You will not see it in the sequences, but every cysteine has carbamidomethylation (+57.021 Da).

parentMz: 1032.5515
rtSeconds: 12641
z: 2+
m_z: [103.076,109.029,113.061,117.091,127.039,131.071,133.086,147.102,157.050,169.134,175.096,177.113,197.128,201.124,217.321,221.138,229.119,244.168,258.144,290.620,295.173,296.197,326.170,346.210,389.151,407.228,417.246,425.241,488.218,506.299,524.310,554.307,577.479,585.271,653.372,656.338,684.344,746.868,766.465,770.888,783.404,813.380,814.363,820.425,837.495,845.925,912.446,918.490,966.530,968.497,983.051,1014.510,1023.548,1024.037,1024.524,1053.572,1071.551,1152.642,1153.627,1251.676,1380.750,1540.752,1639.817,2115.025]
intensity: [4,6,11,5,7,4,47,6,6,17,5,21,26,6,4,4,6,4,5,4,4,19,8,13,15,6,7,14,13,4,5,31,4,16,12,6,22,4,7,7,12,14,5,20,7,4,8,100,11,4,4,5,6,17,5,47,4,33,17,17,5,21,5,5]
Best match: EVPVVCEVVSEAIVHAAQK (prob. 99%)
Monoisotopic mass: 2063.0721 Da | Error: +7.9 ppm | Bond coverage: 15 of 18 | From protein: Rab15 effector protein (REP15, Q6BDI9) | Organism: Homo sapiens | Observed mass: 2063.088 Da
Explained peaks: 169.13 = int(VP-28); 197.13 = int(VP); 201.12 = a2; 229.12 = b2; 258.14 = y2-17; 296.20 = int(VPV); 326.17 = b3; 346.21 = y3; 389.15 = int(VCE); 407.23 = b4-18; 417.25 = y4; 425.24 = b4; 488.22 = int(VVCE); 506.30 = b5-18; 524.31 = b5; 554.31 = y5; 585.27 = int(PVVCE); 653.37 = y6; 684.34 = b6; 766.47 = y7; 770.89 = y14^2+; 813.38 = b7; 820.43 = y15^2+; 837.50 = y8; 912.45 = b8; 918.49 = y17^2+; 966.53 = y9; 1023.55 = precursor-18^2+; 1024.04 = precursor-17^2+; 1053.57 = y10; 1152.64 = y11; 1380.75 = y13; 1540.75 = y14; 1639.82 = y15

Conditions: The sample analysed here came from Homo sapiens. The proteins underwent trypsin digestion. The peptide ions were fragmented by HCD.